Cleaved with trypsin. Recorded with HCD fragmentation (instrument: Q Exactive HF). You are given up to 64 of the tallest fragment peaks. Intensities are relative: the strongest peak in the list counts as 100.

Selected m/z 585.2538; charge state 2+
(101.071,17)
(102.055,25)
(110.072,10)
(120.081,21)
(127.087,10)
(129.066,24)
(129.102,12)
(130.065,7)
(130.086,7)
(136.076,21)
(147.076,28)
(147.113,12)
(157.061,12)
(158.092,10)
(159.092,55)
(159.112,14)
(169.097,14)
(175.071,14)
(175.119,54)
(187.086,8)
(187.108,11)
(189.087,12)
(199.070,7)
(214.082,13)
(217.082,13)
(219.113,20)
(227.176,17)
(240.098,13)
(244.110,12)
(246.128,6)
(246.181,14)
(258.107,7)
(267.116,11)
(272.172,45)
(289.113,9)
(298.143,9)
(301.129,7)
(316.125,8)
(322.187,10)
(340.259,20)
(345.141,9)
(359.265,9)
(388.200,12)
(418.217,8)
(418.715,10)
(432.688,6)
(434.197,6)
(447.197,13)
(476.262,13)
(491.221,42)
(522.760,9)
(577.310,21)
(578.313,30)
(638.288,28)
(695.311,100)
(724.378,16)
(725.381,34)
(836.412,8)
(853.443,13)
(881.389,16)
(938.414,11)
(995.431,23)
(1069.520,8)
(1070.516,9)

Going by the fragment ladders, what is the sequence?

Precursor (2+) at m/z 585.2538: neutral mass 1168.493 Da.

The y series goes from the C-terminus, and its starting value is water plus a proton (19.018):
y1 175.119: +156.101 = R
y(n) 434.197: +259.078 = residues left unassigned
y(n) 491.221: +57.024 = G
y(n) 638.288: +147.067 = F
y(n) 695.311: +57.023 = G
y(n) 881.389: +186.078 = W
y(n) 938.414: +57.025 = G
y(n) 995.431: +57.017 = G
From: last y ion; to: whole peptide (MH+); difference: 174.07 = a mass that would fit S + S

b series, N-terminal residue first, counted from a proton (1.007):
b2 175.071: +174.064 = a mass that would fit S + S
b(n) 289.113: +114.042 = a mass that would fit N, or G + G

Combined: [174.064]GGWGFG[259.078]R. These steps give only the mass of each gap.

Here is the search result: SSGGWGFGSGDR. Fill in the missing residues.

Gap 174.064 -> SS (174.064)
Gap 259.078 -> SGD (259.080)
Whole peptide: calculated 1168.490 Da, measured 1168.493.

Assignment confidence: confident, 99%
Matched peaks:
695.31  y7
159.09  imm. W
175.12  y1
491.22  y5
147.08  a2
638.29  y6
995.43  y10
120.08  imm. F
881.39  y8
175.07  b2
214.08  b3-H2O
244.11  internal GW
157.06  b2-H2O
938.41  y9
158.09  y1-NH3
289.11  b4
301.13  internal GGW
434.20  y4
432.69  y8-NH3^2